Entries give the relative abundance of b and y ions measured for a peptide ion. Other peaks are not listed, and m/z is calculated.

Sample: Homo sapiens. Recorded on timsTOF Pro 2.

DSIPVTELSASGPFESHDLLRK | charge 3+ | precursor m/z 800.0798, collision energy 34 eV
303.214 = 21 <y(2)+>
316.150 = 19 <b(3)+>
413.203 = 29 <b(4)+>
434.754 = 20 <y(7)++>
512.271 = 27 <b(5)+>
621.336 = 20 <y(10)++>
649.846 = 23 <y(11)++>
693.362 = 31 <y(12)++>
728.881 = 36 <y(13)++>
742.362 = 21 <b(7)+>
772.397 = 31 <y(14)++>
828.939 = 37 <y(15)++>
855.446 = 14 <b(8)+>
893.460 = 45 <y(16)++>
942.478 = 28 <b(9)+>
943.984 = 24 <y(17)++>
993.518 = 55 <y(18)++>
997.543 = 6 <y(8)+>
1042.045 = 100 <y(19)++>

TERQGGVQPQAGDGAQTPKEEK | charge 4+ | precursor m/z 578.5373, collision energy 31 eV
276.155 = 46 <y(2)+>
387.199 = 20 <b(3)+>
428.717 = 83 <b(8)++>
494.259 = 90 <y(9)++>
541.273 = 13 <b(10)++>
551.772 = 74 <y(10)++>
572.279 = 59 <b(5)+>
580.283 = 60 <y(11)++>
615.802 = 100 <y(12)++>
629.300 = 50 <b(6)+>
630.346 = 53 <y(5)+>
679.831 = 73 <y(13)++>
728.357 = 93 <y(14)++>
728.369 = 83 <b(7)+>
731.393 = 48 <y(6)+>
856.427 = 37 <b(8)+>
859.452 = 25 <y(7)+>
870.432 = 12 <y(17)++>
930.489 = 37 <y(8)+>
987.511 = 35 <y(9)+>
1081.538 = 30 <b(10)+>
1230.596 = 63 <y(12)+>

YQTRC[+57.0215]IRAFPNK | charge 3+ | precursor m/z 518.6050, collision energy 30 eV
261.156 = 11 <y(2)+>
355.158 = 14 <b(5)++>
358.208 = 10 <y(3)+>
489.751 = 13 <b(7)++>
503.269 = 9 <y(8)++>
505.277 = 15 <y(4)+>
525.269 = 41 <b(8)++>
549.278 = 10 <b(4)+>
576.314 = 18 <y(5)+>
581.319 = 13 <y(9)++>
598.803 = 100 <b(9)++>
631.843 = 14 <y(10)++>
647.330 = 17 <b(10)++>
695.872 = 17 <y(11)++>
704.351 = 96 <b(11)++>
709.309 = 7 <b(5)+>
822.393 = 5 <b(6)+>
845.499 = 10 <y(7)+>
978.494 = 7 <b(7)+>
1005.530 = 6 <y(8)+>
1049.531 = 9 <b(8)+>
1196.599 = 6 <b(9)+>

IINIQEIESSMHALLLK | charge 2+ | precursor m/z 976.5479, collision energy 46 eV
260.197 = 85 <y(2)+>
341.218 = 79 <b(3)+>
373.281 = 71 <y(3)+>
454.302 = 45 <b(4)+>
486.365 = 64 <y(4)+>
557.402 = 55 <y(5)+>
582.361 = 97 <b(5)+>
694.461 = 100 <y(6)+>
711.404 = 69 <b(6)+>
824.488 = 87 <b(7)+>
825.502 = 76 <y(7)+>
912.534 = 80 <y(8)+>
953.530 = 25 <b(8)+>
999.566 = 57 <y(9)+>
1040.562 = 61 <b(9)+>
1128.608 = 65 <y(10)+>
1241.692 = 59 <y(11)+>
1370.735 = 71 <y(12)+>
1498.793 = 64 <y(13)+>

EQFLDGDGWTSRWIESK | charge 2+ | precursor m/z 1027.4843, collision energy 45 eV
363.187 = 37 <y(3)+>
476.271 = 51 <y(4)+>
633.288 = 100 <b(5)+>
805.336 = 42 <b(7)+>
1006.532 = 27 <y(8)+>
1048.437 = 57 <b(9)+>
1249.632 = 20 <y(10)+>
1421.681 = 30 <y(12)+>
1536.708 = 17 <y(13)+>

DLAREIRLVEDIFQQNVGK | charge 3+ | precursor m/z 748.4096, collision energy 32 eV
545.304 = 60 <y(5)+>
655.857 = 78 <b(11)++>
712.399 = 61 <b(12)++>
785.933 = 31 <b(13)++>
849.962 = 92 <b(14)++>
913.992 = 100 <b(15)++>
933.515 = 63 <y(8)+>
1048.542 = 77 <y(9)+>
1049.058 = 72 <b(18)++>

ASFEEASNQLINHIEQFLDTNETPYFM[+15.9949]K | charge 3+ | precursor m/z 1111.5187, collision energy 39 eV
435.187 = 57 <b(4)+>
441.217 = 64 <y(3)+>
604.280 = 44 <y(4)+>
635.267 = 38 <b(6)+>
701.333 = 44 <y(5)+>
722.299 = 39 <b(7)+>
777.881 = 100 <b(14)++>
802.380 = 18 <y(6)+>
842.402 = 77 <b(15)++>
889.901 = 49 <y(14)++>
906.432 = 74 <b(16)++>
931.423 = 36 <y(7)+>
964.401 = 26 <b(9)+>
979.966 = 58 <b(17)++>
1036.508 = 33 <b(18)++>
1045.466 = 32 <y(8)+>
1071.994 = 57 <y(17)++>
1094.021 = 39 <b(19)++>
1128.536 = 52 <y(18)++>
1144.545 = 43 <b(20)++>
1146.514 = 22 <y(9)+>
1190.569 = 14 <b(11)+>
1201.567 = 57 <b(21)++>
1249.107 = 44 <y(20)++>
1261.541 = 38 <y(10)+>
1266.088 = 80 <b(22)++>
1304.612 = 34 <b(12)+>
1306.129 = 30 <y(21)++>
1316.612 = 29 <b(23)++>
1349.645 = 38 <y(22)++>
1374.625 = 15 <y(11)+>
1520.204 = 23 <b(26)++>
1521.693 = 5 <y(12)+>
1649.752 = 13 <y(13)+>

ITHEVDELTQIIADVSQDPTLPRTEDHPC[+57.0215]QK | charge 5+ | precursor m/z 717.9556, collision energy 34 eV
412.693 = 79 <b(7)++>
435.202 = 52 <y(3)+>
469.235 = 59 <b(8)++>
481.241 = 51 <b(4)+>
519.759 = 50 <b(9)++>
532.255 = 34 <y(4)+>
583.788 = 58 <b(10)++>
634.296 = 53 <y(10)++>
640.330 = 82 <b(11)++>
669.314 = 55 <y(5)+>
690.838 = 84 <y(11)++>
695.336 = 28 <b(6)+>
696.872 = 91 <b(12)++>
732.391 = 51 <b(13)++>
741.362 = 60 <y(12)++>
789.888 = 100 <y(13)++>
789.904 = 41 <b(14)++>
824.378 = 95 <b(7)+>
847.402 = 78 <y(14)++>
911.431 = 52 <y(15)++>
937.463 = 28 <b(8)+>
954.947 = 42 <y(16)++>
1004.497 = 29 <b(18)++>
1038.510 = 16 <b(9)+>
1061.995 = 56 <y(18)++>
1097.513 = 48 <y(19)++>
1160.089 = 36 <b(21)++>
1166.569 = 27 <b(10)+>
1267.585 = 30 <y(10)+>
1279.653 = 30 <b(11)+>
1381.693 = 15 <y(24)++>
1578.801 = 32 <b(14)+>

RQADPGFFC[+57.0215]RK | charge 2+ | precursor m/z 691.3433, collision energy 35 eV
356.204 = 86 <b(3)+>
471.231 = 82 <b(4)+>
610.313 = 100 <y(4)+>
625.305 = 65 <b(6)+>
814.403 = 43 <y(6)+>
911.456 = 54 <y(7)+>
1079.473 = 76 <b(9)+>